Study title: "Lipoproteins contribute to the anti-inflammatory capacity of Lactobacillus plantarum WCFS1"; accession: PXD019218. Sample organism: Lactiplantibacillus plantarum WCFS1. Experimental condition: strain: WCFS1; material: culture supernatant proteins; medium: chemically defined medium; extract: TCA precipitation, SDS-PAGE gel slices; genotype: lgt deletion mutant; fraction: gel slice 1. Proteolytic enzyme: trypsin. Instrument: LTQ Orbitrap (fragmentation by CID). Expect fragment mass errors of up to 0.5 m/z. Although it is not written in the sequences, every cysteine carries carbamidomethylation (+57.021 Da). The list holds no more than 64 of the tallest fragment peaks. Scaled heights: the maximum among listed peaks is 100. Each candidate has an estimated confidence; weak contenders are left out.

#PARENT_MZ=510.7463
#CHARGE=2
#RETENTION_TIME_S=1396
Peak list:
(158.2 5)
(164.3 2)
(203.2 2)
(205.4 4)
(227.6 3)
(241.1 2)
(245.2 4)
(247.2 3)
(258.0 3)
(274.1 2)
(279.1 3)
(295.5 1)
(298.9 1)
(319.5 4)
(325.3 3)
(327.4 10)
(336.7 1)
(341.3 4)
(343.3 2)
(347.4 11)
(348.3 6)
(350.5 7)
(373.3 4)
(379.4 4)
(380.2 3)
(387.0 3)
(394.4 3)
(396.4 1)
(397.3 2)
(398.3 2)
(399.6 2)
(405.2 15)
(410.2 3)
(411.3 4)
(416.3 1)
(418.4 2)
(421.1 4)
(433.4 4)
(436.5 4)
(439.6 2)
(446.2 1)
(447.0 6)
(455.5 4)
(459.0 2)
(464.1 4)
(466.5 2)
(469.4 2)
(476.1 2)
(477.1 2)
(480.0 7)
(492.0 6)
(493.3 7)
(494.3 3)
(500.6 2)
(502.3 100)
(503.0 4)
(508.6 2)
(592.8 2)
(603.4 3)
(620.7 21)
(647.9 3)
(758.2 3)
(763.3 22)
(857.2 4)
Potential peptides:
1) WADMVAAEK (0.80)
Observed mass: 1019.478 Da
Fragment ions: y(3) 347.4 | b(3) 373.3 | y(4) 418.4 | b(5) 603.4 | y(7) 763.3